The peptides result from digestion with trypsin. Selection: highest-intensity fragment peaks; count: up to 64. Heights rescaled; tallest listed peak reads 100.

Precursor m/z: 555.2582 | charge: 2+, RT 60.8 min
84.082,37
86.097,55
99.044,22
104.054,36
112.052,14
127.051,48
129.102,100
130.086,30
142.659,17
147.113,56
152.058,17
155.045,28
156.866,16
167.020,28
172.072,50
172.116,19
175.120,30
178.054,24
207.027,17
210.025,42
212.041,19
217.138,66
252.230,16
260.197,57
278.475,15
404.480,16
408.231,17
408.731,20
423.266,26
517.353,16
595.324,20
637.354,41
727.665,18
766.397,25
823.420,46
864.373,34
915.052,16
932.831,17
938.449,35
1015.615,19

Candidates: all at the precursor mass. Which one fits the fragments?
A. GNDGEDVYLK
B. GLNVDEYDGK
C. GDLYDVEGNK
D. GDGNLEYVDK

A, GNDGEDVYLK. b and y ions matched: 8 for A, 1 for B, 1 for C and 2 for D.

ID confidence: very high
Explained peaks: 129.102 y1-H2O | 260.197 y2 | 147.113 y1 | 86.097 imm. L/I | 172.072 b2 | 823.420 y7 | 637.354 y5 | 84.082 imm. K-NH3 | 938.449 y8 | 130.086 y1-NH3 | 155.045 b2-NH3 | 423.266 y3 | 766.397 y6